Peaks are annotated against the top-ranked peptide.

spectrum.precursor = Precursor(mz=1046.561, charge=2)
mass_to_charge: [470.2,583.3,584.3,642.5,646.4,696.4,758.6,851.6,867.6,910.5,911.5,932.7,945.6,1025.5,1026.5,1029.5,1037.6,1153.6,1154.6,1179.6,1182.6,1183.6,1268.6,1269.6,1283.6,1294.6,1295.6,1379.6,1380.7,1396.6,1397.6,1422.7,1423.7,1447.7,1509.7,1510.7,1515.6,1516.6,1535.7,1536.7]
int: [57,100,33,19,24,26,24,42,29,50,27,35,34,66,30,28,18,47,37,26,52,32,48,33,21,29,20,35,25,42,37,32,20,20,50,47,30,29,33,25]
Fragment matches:
646.4  y5
910.5  y7 +TY
1025.5  y8 +D
1153.6  y9 +K
1268.6  y10 +D
1396.6  y11 +Q
1509.7  y12 +L
932.7  y15²⁺ +LQL
470.2  b4
583.3  b5 +L
696.4  b6 +L
1182.6  b10
1283.6  b11 +T
642.5  b11²⁺
1515.6  b13-H2O
1037.6  precursor-H2O²⁺
584.3  b5 iso1
911.5  y7 iso1
1026.5  y8 iso1
1154.6  y9 iso1
1183.6  b10 iso1
1269.6  y10 iso1
1397.6  y11 iso1
1510.7  y12 iso1
1516.6  b13-H2O iso1
Peptide candidates: {"(+26.02)-AMLQLLQDKDTYSWLLK": "75%"}
Neutral mass: 2091.107 Da

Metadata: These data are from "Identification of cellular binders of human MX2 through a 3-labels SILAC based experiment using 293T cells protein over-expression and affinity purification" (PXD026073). Biological source: Homo sapiens. The sample: strain: 293T; material: cell lysate; extract: streptavidin affinity purification. The enzyme used for digestion was trypsin. Mass spectrometer used: LTQ Orbitrap Velos. Fragments were measured at unit resolution, so match them within 0.5 m/z.